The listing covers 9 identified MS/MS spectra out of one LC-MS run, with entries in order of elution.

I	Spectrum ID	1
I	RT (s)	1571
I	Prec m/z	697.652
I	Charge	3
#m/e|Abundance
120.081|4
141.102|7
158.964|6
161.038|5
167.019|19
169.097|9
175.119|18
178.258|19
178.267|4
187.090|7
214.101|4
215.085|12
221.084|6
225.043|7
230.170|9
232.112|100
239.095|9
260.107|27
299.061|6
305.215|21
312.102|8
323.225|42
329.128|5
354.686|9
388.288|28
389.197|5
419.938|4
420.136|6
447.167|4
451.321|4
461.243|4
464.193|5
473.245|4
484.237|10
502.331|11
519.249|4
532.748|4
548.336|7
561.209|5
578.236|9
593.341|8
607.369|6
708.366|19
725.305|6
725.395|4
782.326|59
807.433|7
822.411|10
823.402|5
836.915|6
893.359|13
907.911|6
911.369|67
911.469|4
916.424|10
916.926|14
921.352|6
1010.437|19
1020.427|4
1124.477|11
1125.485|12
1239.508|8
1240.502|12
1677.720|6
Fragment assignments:
y1: 175.12
y3: 464.19
y4: 578.24
y5: 725.31
y6: 782.33
y7: 911.37
y8: 1010.44
y9: 1124.48
y10: 1239.51
y12++: 916.42
b2: 260.11
b3: 420.14
b5++: 484.24
y3-NH3: 447.17
y4-NH3: 561.21
y7-H2O: 893.36
y12-NH3++: 907.91
b6-NH3++: 532.75
a2: 232.11
int(K[TMTpro]D): 548.34
int(C[Carbamidomethyl]K[TMTpro]): 593.34
int(C[Carbamidomethyl]K[TMTpro]D): 708.37
int(VC[Carbamidomethyl]K[TMTpro]D): 807.43
int(C[Carbamidomethyl]K[TMTpro]DN): 822.41
Imm-F: 120.08
intact tag: 305.22
y12++ isotope: 916.93
y9 isotope: 1125.49
y10 isotope: 1240.50
Likeliest peptide: C[Carbamidomethyl]VC[Carbamidomethyl]K[TMTpro]DNVEGFNC[Carbamidomethyl]ER, 99%
Backbone bonds with an ion: 11 of 13
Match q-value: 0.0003

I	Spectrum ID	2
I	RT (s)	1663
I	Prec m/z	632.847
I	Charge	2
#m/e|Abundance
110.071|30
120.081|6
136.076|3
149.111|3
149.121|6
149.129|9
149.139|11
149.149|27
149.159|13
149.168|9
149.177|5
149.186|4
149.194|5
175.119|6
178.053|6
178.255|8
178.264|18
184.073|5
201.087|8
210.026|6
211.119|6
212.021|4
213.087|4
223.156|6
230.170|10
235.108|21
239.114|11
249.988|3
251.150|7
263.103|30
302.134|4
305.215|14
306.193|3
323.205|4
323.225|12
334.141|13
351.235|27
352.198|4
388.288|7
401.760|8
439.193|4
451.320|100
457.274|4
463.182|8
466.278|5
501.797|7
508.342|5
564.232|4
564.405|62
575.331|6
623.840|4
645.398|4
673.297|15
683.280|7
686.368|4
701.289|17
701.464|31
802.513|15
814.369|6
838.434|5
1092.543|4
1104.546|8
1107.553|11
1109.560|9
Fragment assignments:
y1: 451.32
y2: 564.41
y3: 701.46
y4: 802.51
y4++: 401.76
y5++: 466.28
y6++: 501.80
y7++: 575.33
b2: 263.10
b3: 334.14
b4: 463.18
b5: 564.23
b6: 701.29
b7: 814.37
y5-H2O++: 457.27
b6-H2O: 683.28
a2: 235.11
a6: 673.30
parent-H2O++: 623.84
int(AE): 201.09
int(TH-CO): 211.12
int(HI-CO): 223.16
int(TH): 239.11
int(HI): 251.15
int(AET): 302.13
int(THI): 352.20
int(AETH): 439.19
Imm-H: 110.07
Imm-F: 120.08
intact tag: 305.22
Likeliest peptide: DFAETHIK[TMTpro], 99%
Backbone bonds with an ion: 7 of 7
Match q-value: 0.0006

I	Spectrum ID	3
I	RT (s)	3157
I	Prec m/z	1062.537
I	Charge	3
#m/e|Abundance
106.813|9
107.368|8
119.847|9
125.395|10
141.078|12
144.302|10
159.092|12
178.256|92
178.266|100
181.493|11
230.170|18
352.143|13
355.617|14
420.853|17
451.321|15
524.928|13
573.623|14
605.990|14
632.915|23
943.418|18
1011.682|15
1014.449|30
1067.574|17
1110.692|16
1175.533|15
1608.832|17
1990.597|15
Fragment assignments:
y1: 451.32
y4: 1011.68
y7++: 632.92
b5: 943.42
b6: 1014.45
Imm-W: 159.09
Likeliest peptide: [TMTpro]-SFDC[Carbamidomethyl]EASGQC[Carbamidomethyl]WC[Carbamidomethyl]QPGVAGK[TMTpro]K[TMTpro] picked at isotope +1, 90%
Backbone bonds with an ion: 5 of 19
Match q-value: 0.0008

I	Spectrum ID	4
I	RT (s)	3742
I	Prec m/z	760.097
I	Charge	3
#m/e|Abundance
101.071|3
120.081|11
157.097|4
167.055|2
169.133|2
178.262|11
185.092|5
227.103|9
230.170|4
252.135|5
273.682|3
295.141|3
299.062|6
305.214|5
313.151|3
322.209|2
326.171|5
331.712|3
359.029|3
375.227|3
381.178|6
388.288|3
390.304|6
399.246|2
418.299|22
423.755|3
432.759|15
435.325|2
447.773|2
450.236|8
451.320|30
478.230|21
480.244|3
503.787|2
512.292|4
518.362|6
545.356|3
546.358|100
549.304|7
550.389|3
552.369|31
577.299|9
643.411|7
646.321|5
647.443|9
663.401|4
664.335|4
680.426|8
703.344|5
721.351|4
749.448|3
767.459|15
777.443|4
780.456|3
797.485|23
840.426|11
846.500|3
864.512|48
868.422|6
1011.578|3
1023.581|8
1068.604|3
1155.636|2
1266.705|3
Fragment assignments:
y1: 451.32
y2: 552.37
y3: 680.43
y4: 767.46
y5: 864.51
y5++: 432.76
y6: 1011.58
y7: 1068.60
y8: 1155.64
b1: 418.30
b2: 546.36
b3: 643.41
b5: 797.49
b7: 1023.58
b10: 1266.71
y3-NH3: 663.40
y3-H2O++: 331.71
y4-H2O: 749.45
y4-H2O++: 375.23
y5-H2O: 846.50
y5-H2O++: 423.76
b5-NH3: 780.46
a1: 390.30
a2: 518.36
int(PS-CO): 157.10
int(PS): 185.09
int(PE): 227.10
int(PPG): 252.14
int(PSQ-H2O): 295.14
int(PSQ): 313.15
int(PEV): 326.17
int(PGPE): 381.18
int(PPGPE): 478.23
int(PGPEV): 480.24
int(PPGPEV): 577.30
Imm-Q: 101.07
Imm-F: 120.08
intact tag: 305.21
Likeliest peptide: [TMTpro]-LQPPGPEVSGFPSQTK[TMTpro] picked at isotope +1, 99%
Backbone bonds with an ion: 13 of 15
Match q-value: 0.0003

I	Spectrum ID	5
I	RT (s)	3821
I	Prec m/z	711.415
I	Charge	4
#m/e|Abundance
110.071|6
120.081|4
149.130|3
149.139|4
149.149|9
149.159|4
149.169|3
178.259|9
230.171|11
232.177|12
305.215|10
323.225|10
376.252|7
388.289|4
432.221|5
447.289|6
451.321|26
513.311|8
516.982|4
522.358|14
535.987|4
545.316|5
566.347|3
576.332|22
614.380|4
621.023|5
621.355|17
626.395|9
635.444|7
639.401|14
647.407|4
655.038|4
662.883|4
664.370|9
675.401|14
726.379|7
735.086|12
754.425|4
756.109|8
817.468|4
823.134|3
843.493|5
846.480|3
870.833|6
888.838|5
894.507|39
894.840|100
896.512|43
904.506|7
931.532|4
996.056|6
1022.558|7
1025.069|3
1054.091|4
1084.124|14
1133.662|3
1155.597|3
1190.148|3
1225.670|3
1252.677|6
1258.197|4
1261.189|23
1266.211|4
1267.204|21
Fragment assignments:
y1: 451.32
y3: 639.40
y4: 754.43
y14++: 1084.12
y15++: 1133.66
y15+++: 756.11
b1: 376.25
b2: 447.29
b3: 576.33
b4: 675.40
b6: 843.49
b10++: 662.88
b15+++: 735.09
a4: 647.41
intact tag: 305.22
Likeliest peptide: [TMTpro]-AAEVPAPIRDLSMK[TMTpro]DSTK[TMTpro] picked at isotope +1, 99%
Backbone bonds with an ion: 9 of 17
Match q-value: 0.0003

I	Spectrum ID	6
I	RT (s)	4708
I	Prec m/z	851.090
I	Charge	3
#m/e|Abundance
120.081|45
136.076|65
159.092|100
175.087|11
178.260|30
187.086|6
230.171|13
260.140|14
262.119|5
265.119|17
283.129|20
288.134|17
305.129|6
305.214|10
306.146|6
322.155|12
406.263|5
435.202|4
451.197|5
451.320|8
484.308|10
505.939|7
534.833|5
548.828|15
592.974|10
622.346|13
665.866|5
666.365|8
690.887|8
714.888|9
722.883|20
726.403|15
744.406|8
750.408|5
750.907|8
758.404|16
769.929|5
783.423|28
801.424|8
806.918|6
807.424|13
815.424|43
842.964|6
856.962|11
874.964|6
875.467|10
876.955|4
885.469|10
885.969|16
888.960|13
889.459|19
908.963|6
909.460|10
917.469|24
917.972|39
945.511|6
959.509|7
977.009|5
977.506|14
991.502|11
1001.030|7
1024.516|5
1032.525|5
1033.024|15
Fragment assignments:
y2: 283.13
b1: 406.26
b3++: 484.31
b4++: 548.83
b5++: 622.35
b6++: 665.87
b7++: 722.88
b8++: 758.40
b9++: 815.42
b10++: 888.96
b11++: 917.47
y2-H2O: 265.12
y3-H2O: 451.20
b9-NH3++: 806.92
b11-NH3++: 908.96
b13-H2O++: 1032.53
int(TW-CO): 260.14
int(NF): 262.12
int(TW): 288.13
int(GFT): 306.15
int(FTW): 435.20
Imm-F: 120.08
Imm-Y: 136.08
Imm-W: 159.09
intact tag: 305.21
b6++ isotope: 666.37
b9-NH3++ isotope: 807.42
b10++ isotope: 889.46
b11-NH3++ isotope: 909.46
b11++ isotope: 917.97
b13-H2O++ isotope: 1033.02
Likeliest peptide: [TMTpro]-TK[TMTpro]EEM[Oxidation]SNANFGFTWYT picked at isotope +1, 99%
Backbone bonds with an ion: 11 of 15
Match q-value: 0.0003

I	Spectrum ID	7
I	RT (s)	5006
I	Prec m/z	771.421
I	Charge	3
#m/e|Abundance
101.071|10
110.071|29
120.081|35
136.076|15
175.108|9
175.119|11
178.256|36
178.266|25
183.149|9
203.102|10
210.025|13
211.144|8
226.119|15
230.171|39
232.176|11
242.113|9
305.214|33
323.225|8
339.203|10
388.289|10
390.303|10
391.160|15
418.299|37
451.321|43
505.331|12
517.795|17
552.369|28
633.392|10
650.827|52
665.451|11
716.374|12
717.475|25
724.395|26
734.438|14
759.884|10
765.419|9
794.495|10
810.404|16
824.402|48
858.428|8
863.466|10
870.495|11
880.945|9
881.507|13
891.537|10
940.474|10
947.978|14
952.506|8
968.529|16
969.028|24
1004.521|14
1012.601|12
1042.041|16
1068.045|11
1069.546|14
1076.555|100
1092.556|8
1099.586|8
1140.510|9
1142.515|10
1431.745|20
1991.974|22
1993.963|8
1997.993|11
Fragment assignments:
y1: 451.32
y2: 552.37
y3: 665.45
y4: 794.50
y6: 1012.60
y10: 1431.75
y10++: 716.37
y14++: 947.98
b1: 418.30
b2: 505.33
b3: 633.39
b4: 734.44
b5: 881.51
a1: 390.30
parent-H2O+++: 765.42
Imm-Q: 101.07
Imm-F: 120.08
intact tag: 305.21
Likeliest peptide: [TMTpro]-LSQTFPNADFAEITK[TMTpro] + a sodium ion in place of a proton (+21.982 Da) (site open), 90%

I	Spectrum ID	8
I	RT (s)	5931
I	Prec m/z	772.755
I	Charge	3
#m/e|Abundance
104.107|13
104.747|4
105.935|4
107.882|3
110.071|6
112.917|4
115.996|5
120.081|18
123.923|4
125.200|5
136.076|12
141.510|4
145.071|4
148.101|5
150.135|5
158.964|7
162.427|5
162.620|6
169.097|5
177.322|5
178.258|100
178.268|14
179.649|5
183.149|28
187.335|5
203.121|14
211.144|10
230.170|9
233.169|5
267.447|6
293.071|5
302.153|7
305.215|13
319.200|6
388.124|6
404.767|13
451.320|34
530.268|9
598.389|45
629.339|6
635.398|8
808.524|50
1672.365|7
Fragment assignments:
y1: 451.32
y2: 598.39
y4: 808.52
y4++: 404.77
b3: 302.15
b5: 530.27
b6: 629.34
a2: 203.12
Imm-F: 120.08
Imm-Y: 136.08
intact tag: 305.22
Likeliest peptide: MVADLVENSYSISVPIFK[TMTpro], 90%
Backbone bonds with an ion: 6 of 17
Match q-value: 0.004

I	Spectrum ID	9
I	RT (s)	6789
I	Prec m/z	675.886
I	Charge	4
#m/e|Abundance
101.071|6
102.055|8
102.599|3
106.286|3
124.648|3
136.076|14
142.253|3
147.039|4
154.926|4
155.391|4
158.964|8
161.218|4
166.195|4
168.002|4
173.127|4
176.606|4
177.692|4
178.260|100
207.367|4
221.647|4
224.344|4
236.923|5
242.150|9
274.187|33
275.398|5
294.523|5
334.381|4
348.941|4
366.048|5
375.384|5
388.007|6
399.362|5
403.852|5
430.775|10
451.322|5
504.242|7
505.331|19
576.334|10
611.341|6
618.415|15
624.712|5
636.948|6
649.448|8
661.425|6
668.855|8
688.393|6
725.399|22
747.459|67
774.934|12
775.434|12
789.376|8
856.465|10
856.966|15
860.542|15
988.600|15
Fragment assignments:
y2: 274.19
y4: 504.24
y7: 789.38
y8++: 611.34
y9++: 668.86
y10++: 725.40
y11++: 774.93
y12++: 856.47
b2: 505.33
b3: 618.42
b4: 747.46
b5: 860.54
b6: 988.60
int(LQ): 242.15
int(LDK[TMTpro]): 661.43
Imm-Q: 101.07
Imm-E: 102.06
Imm-Y: 136.08
y11++ isotope: 775.43
y12++ isotope: 856.97
Likeliest peptide: [TMTpro]-TVLELQYVLDK[TMTpro]LGDDDVR picked at isotope +1, 99%
Backbone bonds with an ion: 12 of 17
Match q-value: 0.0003

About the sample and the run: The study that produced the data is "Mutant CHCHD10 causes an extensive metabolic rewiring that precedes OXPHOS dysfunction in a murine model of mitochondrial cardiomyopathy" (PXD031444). Sampled organism(s): Mus musculus. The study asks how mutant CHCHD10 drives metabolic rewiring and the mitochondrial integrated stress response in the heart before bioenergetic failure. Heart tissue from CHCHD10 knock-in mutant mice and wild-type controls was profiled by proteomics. Peptides were generated by digestion with trypsin. Precursors were fragmented using HCD; instrument: Orbitrap Fusion Lumos.